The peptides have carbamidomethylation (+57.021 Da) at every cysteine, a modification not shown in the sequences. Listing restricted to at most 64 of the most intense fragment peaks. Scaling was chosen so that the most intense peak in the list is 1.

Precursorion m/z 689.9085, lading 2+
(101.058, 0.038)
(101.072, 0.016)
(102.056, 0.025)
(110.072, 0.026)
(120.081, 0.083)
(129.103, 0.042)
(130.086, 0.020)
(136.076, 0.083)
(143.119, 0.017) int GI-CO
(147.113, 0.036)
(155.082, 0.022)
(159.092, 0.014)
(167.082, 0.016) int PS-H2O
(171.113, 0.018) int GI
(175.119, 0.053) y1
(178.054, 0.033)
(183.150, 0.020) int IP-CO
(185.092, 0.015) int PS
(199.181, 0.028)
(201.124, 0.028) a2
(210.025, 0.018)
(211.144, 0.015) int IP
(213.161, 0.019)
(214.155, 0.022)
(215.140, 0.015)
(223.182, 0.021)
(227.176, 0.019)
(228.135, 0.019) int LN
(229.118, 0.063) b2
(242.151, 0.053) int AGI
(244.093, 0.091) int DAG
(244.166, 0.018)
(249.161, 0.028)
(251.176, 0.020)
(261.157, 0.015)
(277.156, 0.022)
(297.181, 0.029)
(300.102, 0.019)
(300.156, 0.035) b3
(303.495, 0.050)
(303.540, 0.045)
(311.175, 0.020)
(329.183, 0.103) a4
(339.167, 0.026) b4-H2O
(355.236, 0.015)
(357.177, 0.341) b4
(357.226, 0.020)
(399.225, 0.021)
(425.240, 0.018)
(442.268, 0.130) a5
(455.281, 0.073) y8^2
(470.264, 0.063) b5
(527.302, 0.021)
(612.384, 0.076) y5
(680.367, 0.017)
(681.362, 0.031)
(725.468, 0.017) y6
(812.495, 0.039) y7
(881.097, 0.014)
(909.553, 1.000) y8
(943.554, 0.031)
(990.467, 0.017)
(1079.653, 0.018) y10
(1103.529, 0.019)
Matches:
* IDAGIPSLPLNLR | very high
Calculated monoisotopic mass: 1377.7980 Da | Precursor mass error: +3.2 ppm | Bond coverage: 8 of 12 | Order not shown by the fragments: I1-D2, P9-L12

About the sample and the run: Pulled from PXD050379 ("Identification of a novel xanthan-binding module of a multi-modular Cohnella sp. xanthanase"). Sample: Cohnella sp. Conditions of this sample: strain: 56 VKM B-36720; genome: JAZDQE000000000; material: culture supernatant (secretome); extract: in-gel tryptic digest. Proteolytic enzyme: trypsin. Note that the data were acquired on Q Exactive HF with HCD fragmentation.